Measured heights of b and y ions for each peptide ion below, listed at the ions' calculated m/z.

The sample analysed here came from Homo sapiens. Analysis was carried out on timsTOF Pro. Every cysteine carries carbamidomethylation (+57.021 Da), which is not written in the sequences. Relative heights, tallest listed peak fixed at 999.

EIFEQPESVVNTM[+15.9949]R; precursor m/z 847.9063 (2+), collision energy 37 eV
[243.134,303] [b2] [322.154,476] [y2] [390.202,231] [b3] [423.202,422] [y3] [519.245,299] [b4]
[537.245,786] [y4] [636.313,999] [y5] [647.304,267] [b5] [735.382,523] [y6] [744.356,353] [b6]
[822.414,281] [y7] [873.399,159] [b7] [951.456,317] [y8] [960.431,209] [b8] [1048.509,927] [y9]
[1059.499,206] [b9] [1176.568,469] [y10] [1272.611,108] [b11] [1305.610,231] [y11]

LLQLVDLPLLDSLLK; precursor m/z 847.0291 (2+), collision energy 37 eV
[355.234,554] [b3] [460.313,430] [y4] [468.318,897] [b4] [567.386,335] [b5] [575.340,496] [y5]
[682.413,999] [b6] [795.497,561] [b7] [898.561,547] [y8] [1005.634,452] [b9] [1011.645,314] [y9]
[1126.672,613] [y10] [1225.740,335] [y11] [1338.824,460] [y12] [1466.883,248] [y13]

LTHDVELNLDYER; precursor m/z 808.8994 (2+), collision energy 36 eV
[352.198,251] [b3] [467.225,999] [y3] [566.293,554] [b5] [582.252,335] [y4] [695.336,664] [y5]
[808.420,567] [b7] [809.379,271] [y6] [922.463,516] [y7] [1035.547,438] [b9] [1051.505,593] [y8]
[1150.574,361] [y9] [1265.601,374] [y10] [1402.660,84] [y11]

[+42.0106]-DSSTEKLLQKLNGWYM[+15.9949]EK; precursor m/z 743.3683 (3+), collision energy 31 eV
[433.157,512] [b4] [700.375,512] [b12^2] [769.905,826] [y12^2] [833.953,999] [y13^2] [898.474,525] [y14^2]
[948.998,500] [y15^2] [992.514,423] [y16^2]

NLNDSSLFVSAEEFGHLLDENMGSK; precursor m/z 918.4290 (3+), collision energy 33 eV
[228.134,890] [b2] [342.177,759] [b3] [422.207,175] [y4] [544.236,394] [b5] [631.268,379] [b6]
[744.352,365] [b7] [803.364,460] [y14^2] [838.883,700] [y15^2] [882.399,583] [y16^2] [931.933,510] [y17^2]
[1005.467,583] [y18^2] [1044.997,66] [b19^2] [1062.009,518] [y19^2] [1149.041,605] [y21^2] [1206.555,401] [y22^2]
[1263.576,999] [y23^2]

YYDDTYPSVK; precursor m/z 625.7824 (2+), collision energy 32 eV
[327.134,353] [b2] [430.266,338] [y4] [442.161,500] [b3] [557.188,450] [b4] [593.329,950] [y5]
[658.235,411] [b5] [694.377,426] [y6] [809.404,382] [y7] [821.299,260] [b6] [918.352,269] [b7]
[924.431,999] [y8] [1087.494,519] [y9]

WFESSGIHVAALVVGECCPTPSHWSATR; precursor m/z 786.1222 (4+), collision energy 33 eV
[334.155,730] [b2] [434.236,558] [y4] [463.198,593] [b3] [472.717,455] [b8^2] [557.769,779] [b10^2]
[570.283,606] [y10^2] [593.288,834] [b11^2] [649.830,737] [b12^2] [650.299,661] [y11^2] [699.364,675] [b13^2]
[730.314,875] [y12^2] [757.374,579] [y6] [823.346,496] [y14^2] [872.880,999] [y15^2] [922.414,979] [y16^2]
[941.459,255] [y8] [978.956,158] [y17^2] [1001.961,579] [b18^2] [1049.994,682] [y19^2] [1050.488,586] [b19^2]
[1139.559,689] [y10] [1299.590,365] [y11]